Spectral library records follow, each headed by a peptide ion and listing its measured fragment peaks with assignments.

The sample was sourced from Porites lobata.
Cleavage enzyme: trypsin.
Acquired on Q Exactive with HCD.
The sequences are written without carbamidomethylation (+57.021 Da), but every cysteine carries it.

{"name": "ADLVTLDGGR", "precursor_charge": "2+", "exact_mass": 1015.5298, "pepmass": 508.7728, "Mz": [72.081, 74.061, 84.045, 86.097, 86.099, 97.395, 101.071, 104.053, 115.087, 120.081, 129.102, 136.076, 141.066, 147.113, 159.076, 159.113, 175.119, 185.165, 187.071, 187.107, 187.144, 197.128, 201.123, 213.087, 213.160, 215.139, 229.118, 247.107, 254.149, 272.160, 288.118, 289.162, 289.186, 300.155, 310.175, 315.165, 350.192, 353.218, 356.181, 371.229, 383.192, 387.161, 399.224, 404.189, 404.213, 406.236, 473.284, 474.285, 482.262, 517.272, 574.294, 588.333, 618.320, 699.378, 701.418, 717.388, 722.394, 830.472], "abundance": [7, 1, 3, 100, 1, 3, 4, 1, 2, 3, 1, 2, 4, 1, 6, 13, 6, 16, 12, 3, 3, 1, 6, 1, 7, 2, 3, 1, 4, 7, 1, 35, 2, 41, 1, 1, 4, 6, 1, 4, 1, 1, 1, 13, 1, 3, 1, 2, 1, 16, 1, 3, 75, 2, 2, 26, 1, 4], "annotation": ["Imm-V", "Imm-T", "", "Imm-L/I", "", "", "", "", "", "", "", "", "", "", "a2", "", "y1", "int. LV-CO", "b2", "", "int. TL-CO", "int. TL-H2O", "int. VT", "", "int. LV", "int. TL", "int. DL", "", "", "a3", "", "y3", "", "b3", "", "", "y7-H2O²⁺", "", "", "a4", "", "y4-NH3", "b4", "y4", "", "", "", "", "b5-H2O", "y5", "", "", "y6", "y7-H2O", "", "y7", "", "y8"]}
Estimated confidence: very high, 99%